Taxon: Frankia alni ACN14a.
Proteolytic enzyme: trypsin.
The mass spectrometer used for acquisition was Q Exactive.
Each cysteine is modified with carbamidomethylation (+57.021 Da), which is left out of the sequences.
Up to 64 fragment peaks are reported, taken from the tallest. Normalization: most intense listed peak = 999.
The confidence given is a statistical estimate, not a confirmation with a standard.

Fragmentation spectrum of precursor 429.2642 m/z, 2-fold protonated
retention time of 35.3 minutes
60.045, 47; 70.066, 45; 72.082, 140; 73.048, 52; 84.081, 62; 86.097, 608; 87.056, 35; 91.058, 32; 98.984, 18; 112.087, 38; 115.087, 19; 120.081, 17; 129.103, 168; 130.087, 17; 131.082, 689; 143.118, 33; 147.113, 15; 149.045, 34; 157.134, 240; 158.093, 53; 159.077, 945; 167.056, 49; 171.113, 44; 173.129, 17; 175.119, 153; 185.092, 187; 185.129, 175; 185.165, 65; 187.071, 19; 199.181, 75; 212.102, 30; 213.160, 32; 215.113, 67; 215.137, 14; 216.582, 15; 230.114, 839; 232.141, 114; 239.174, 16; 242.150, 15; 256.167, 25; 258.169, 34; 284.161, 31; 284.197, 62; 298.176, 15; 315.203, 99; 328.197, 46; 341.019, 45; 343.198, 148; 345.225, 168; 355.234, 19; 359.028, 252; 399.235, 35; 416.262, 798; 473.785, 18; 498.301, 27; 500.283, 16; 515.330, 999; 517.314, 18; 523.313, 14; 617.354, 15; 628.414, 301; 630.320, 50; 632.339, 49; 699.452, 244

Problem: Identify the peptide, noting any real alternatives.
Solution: SAALVALGR (prob. 99%)

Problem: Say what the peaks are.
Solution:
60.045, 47 [a1]; 70.066, 45 [?]; 72.082, 140 [V immonium]; 73.048, 52 [?]; 84.081, 62 [?]; 86.097, 608 [L/I immonium]; 87.056, 35 [?]; 91.058, 32 [?]; 98.984, 18 [?]; 112.087, 38 [R-NH3 immonium]; 115.087, 19 [?]; 120.081, 17 [?]; 129.103, 168 [?]; 130.087, 17 [?]; 131.082, 689 [a2]; 143.118, 33 [int. VA-CO]; 147.113, 15 [?]; 149.045, 34 [?]; 157.134, 240 [int. AL-CO]; 158.093, 53 [y1-NH3]; 159.077, 945 [b2]; 167.056, 49 [?]; 171.113, 44 [int. VA]; 173.129, 17 [?]; 175.119, 153 [y1]; 185.092, 187 [?]; 185.129, 175 [int. AL]; 185.165, 65 [int. LV-CO]; 187.071, 19 [?]; 199.181, 75 [?]; 212.102, 30 [b3-H2O]; 213.160, 32 [int. LV]; 215.113, 67 [y2-NH3]; 215.137, 14 [?]; 216.582, 15 [?]; 230.114, 839 [b3]; 232.141, 114 [y2]; 239.174, 16 [?]; 242.150, 15 [int. ALG]; 256.167, 25 [int. AAL]; 258.169, 34 [y5²⁺]; 284.161, 31 [?]; 284.197, 62 [int. ALV]; 298.176, 15 [?]; 315.203, 99 [a4]; 328.197, 46 [y3-NH3]; 341.019, 45 [?]; 343.198, 148 [b4]; 345.225, 168 [y3]; 355.234, 19 [int. AALV]; 359.028, 252 [?]; 399.235, 35 [y4-NH3]; 416.262, 798 [y4]; 473.785, 18 [?]; 498.301, 27 [y5-NH3]; 500.283, 16 [?]; 515.330, 999 [y5]; 517.314, 18 [?]; 523.313, 14 [?]; 617.354, 15 [?]; 628.414, 301 [y6]; 630.320, 50 [?]; 632.339, 49 [?]; 699.452, 244 [y7]

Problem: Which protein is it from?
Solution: Short-chain dehydrogenase/reductase (FRAAL6318, Q0RC86), residues 187 to 195.

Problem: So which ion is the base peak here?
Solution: Ion: y5. m/z: 515.330. Corresponds to the last 5 residues (VALGR), charge 1+.

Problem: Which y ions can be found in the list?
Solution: y1, y2, y3, y4, y5, y6 and y7.